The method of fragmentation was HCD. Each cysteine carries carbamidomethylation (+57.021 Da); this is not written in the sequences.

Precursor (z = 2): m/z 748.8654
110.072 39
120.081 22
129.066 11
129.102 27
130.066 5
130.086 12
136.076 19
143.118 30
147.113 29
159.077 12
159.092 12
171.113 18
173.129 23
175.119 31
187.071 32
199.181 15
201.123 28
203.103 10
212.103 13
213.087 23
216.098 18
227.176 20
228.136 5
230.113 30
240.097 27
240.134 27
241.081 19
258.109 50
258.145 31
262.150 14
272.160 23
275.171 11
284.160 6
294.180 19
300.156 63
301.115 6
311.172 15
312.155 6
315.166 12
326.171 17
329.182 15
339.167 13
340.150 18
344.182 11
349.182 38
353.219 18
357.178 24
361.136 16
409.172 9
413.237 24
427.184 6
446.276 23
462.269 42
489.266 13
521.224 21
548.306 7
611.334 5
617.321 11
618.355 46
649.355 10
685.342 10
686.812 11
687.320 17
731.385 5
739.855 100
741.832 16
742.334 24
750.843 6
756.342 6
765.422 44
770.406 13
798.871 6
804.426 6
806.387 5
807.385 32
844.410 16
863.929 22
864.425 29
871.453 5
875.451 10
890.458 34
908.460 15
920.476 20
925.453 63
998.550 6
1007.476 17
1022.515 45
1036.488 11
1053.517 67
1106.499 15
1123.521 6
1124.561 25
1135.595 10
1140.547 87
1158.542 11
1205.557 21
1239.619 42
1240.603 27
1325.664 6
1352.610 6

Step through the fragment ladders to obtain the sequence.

Charge 2+ and m/z 748.8654 put the neutral mass of the precursor at 1495.716 Da.

y series (read from the C-terminus; start 19.018, water plus a proton):
y1 175.119: +156.101 = R
y2 262.150: +87.031 = S
y3 349.182: +87.032 = S
y4 462.269: +113.087 = L/I
y(n) 618.355: +156.086 = tentatively R, or G + V, order unknown
y(n) 765.422: +147.067 = F
y(n) 925.453: +160.031 = C(+57.02)
y(n) 1053.517: +128.064 = Q
y(n) 1140.547: +87.030 = S
y(n) 1239.619: +99.072 = V
Taking the last y ion from MH+ leaves 257.10 = tentatively A + W, or E + Q, order unknown

Start at 1.007 (a proton) and follow the b series from the N-terminus:
b2 258.109: +257.102 = tentatively A + W, or C(+57.02) + P, or E + Q, order unknown
b3 357.178: +99.069 = V

The steps fix [257.102]VSQCF[156.086]LSSR, where a mass stands for residues that they leave open. L stands for leucine or isoleucine, which have the same mass.

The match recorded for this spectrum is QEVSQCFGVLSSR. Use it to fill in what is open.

257.102 = QE (calculated 257.101)
156.086 = GV (calculated 156.090)
Peptide mass: 1495.709 Da (calculated).

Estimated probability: 0.99
Fragment matches: 175.12 [y1], 262.15 [y2], 349.18 [y3], 462.27 [y4], 618.36 [y6], 765.42 [y7], 925.45 [y8], 1053.52 [y9], 1140.55 [y10], 1239.62 [y11], 258.11 [b2], 357.18 [b3], 1036.49 [y9-NH3], 1123.52 [y10-NH3], 240.10 [b2-H2O], 241.08 [b2-NH3], 339.17 [b3-H2O], 340.15 [b3-NH3], 427.18 [b4-NH3], 230.11 [a2], 329.18 [a3], 739.86 [prec-H2O 2+], 315.17 [internal VSQ], 120.08 [F immonium]
Probable co-eluting peptide: GISLAYSSVQDVQK, 2+, precursor 747.89. Ions: 147.11 [y1], 171.11 [b2], 258.15 [b3], 275.17 [y2], 489.27 [y4], 617.32 [y5], 890.46 [y8], 1124.56 [y10]